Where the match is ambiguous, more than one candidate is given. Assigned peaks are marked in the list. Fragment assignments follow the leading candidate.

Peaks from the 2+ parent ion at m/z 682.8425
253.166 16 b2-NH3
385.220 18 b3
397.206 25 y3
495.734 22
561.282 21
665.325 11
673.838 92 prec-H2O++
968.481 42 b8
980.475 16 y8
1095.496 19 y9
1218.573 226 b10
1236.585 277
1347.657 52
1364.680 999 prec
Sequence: LRDENPKDLDK + a sodium ion in place of a proton (+21.982 Da) (site open) [tentative]

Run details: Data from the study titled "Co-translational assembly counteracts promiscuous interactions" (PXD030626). The sample derives from Saccharomyces cerevisiae. Experimental condition: material: affinity pull-down eluate. The proteins were cleaved with trypsin. Source instrument: Orbitrap Fusion Lumos. Multiply charged fragments may be listed at their singly charged m/z, since the data were charge-deconvoluted.